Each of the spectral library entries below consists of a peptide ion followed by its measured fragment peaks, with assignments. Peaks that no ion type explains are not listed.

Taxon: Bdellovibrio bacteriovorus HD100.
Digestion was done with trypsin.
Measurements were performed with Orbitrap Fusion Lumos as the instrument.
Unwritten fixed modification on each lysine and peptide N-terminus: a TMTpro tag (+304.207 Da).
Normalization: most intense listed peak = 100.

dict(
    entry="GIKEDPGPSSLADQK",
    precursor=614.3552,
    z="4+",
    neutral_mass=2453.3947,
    data=[(1151.690, 5, "b5"), (788.944, 7, "b10 2+"), (779.940, 22, "b10-H2O 2+"), (765.441, 16, "y4"), (745.434, 6, "b9 2+"), (736.423, 5, "b9-H2O 2+"), (694.405, 25, "y3"), (653.386, 68, "b7 2+"), (644.381, 5, "b7-H2O 2+"), (624.876, 4, "b6 2+"), (579.378, 15, "y2"), (576.349, 100, "b5 2+"), (567.344, 4, "b5-H2O 2+"), (562.351, 10, "y2-NH3"), (518.836, 11, "b4 2+"), (475.318, 2, "b2"), (454.315, 9, "b3 2+"), (451.320, 35, "y1"), (362.236, 2, "b1"), (339.193, 3, "y3-NH3 2+"), (305.214, 7, "tag ion"), (290.192, 2, "y2 2+"), (281.680, 4, "y2-NH3 2+"), (244.093, 2, "internal DQ")]
)
Posterior probability: 99%

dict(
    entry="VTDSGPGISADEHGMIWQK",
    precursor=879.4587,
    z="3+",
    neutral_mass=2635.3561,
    data=[(1433.689, 20, "b12"), (1304.669, 23, "b11"), (1203.658, 10, "y7"), (1118.600, 11, "b9"), (1066.606, 44, "y6"), (1031.574, 23, "b8"), (1009.586, 11, "y5"), (936.460, 17, "b16 2+"), (918.487, 31, "b7"), (814.397, 64, "b14 2+"), (785.885, 15, "b13 2+"), (765.457, 53, "y3"), (707.399, 16, "b4"), (620.359, 25, "b3"), (602.332, 24, "y7 2+"), (579.378, 51, "y2"), (562.356, 11, "y2-NH3"), (505.332, 13, "b2"), (505.291, 13, "y5 2+"), (451.319, 100, "y1"), (404.282, 18, "b1"), (376.286, 12, "a1"), (305.214, 19, "tag ion")]
)
Posterior probability: 99%

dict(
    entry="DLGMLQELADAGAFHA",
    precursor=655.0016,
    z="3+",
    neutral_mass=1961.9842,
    data=[(1091.570, 12, "b7"), (1001.468, 5, "y10"), (962.526, 7, "b6"), (872.425, 4, "y9"), (834.470, 25, "b5"), (806.477, 4, "a5"), (759.340, 15, "y8"), (721.385, 100, "b4"), (693.388, 18, "a4"), (688.302, 11, "y7"), (670.292, 7, "y7-H2O"), (590.345, 47, "b3"), (573.274, 12, "y6"), (502.240, 9, "y5"), (420.241, 9, "b1"), (374.182, 9, "y3"), (285.134, 7, "internal FH"), (258.108, 16, "internal QE"), (242.150, 10, "internal LQ"), (227.113, 26, "y2"), (110.071, 8, "imm. H")]
)
Posterior probability: 99%

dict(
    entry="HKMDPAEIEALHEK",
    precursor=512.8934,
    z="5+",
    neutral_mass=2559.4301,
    data=[(901.539, 5, "y5"), (830.503, 5, "y4"), (720.904, 9, "y10 2+"), (717.422, 22, "y3"), (709.391, 8, "b7 2+"), (580.363, 24, "y2"), (560.823, 49, "b4 2+"), (451.320, 100, "y1"), (442.273, 8, "b1"), (437.789, 19, "b2 2+"), (415.755, 6, "y4 2+"), (374.219, 59, "b4 3+"), (359.214, 19, "y3 2+"), (314.172, 3, "internal AEI"), (305.214, 26, "tag ion"), (292.197, 15, "b2 3+"), (221.640, 25, "b1 2+")]
)
Posterior probability: 99%

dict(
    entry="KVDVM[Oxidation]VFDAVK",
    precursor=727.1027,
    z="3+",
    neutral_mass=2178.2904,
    data=[(883.517, 12, "y5"), (736.449, 15, "y4"), (713.432, 100, "b7-H2O 2+"), (706.104, 24, "prec-CH4SO 3+ isotope"), (705.770, 13, "prec-CH4SO 3+"), (599.361, 18, "b5 2+"), (550.391, 10, "y2"), (525.845, 14, "b4 2+"), (476.307, 35, "b3 2+"), (451.319, 70, "y1"), (305.214, 20, "tag ion")]
)
Posterior probability: 99%